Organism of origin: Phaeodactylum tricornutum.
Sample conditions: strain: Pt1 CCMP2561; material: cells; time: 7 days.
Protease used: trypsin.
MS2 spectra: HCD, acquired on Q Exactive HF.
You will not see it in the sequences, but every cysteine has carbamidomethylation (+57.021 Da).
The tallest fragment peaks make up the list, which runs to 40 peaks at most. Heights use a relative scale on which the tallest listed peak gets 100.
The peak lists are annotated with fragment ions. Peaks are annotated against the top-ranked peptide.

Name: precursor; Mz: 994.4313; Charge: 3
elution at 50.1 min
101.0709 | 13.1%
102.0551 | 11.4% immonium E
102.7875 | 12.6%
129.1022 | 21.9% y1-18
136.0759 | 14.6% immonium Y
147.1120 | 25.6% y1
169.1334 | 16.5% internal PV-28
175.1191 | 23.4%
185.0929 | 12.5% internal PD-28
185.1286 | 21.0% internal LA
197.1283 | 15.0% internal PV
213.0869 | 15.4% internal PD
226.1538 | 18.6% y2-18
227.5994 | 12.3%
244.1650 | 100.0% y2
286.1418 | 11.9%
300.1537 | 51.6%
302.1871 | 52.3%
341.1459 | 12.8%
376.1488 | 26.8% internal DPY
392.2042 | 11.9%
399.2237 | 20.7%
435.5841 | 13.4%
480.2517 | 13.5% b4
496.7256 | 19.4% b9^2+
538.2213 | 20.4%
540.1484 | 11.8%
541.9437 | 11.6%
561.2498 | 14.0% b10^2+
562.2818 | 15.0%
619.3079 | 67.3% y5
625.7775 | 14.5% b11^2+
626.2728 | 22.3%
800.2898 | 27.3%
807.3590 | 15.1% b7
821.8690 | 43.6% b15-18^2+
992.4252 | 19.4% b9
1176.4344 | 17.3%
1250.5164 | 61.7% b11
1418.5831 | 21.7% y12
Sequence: RPPEPDDNAEELAEPVDDEEDPYDPK, 90%
Explained intensity: 62%
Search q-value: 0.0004
Protein: Phosphoinositide phospholipase C (PHATRDRAFT_bd1000, B7S3T2)
Residues the ladder does not order: R1-E4, P5-D7, N8-A9, L12-E14, P15-D21, P22-D24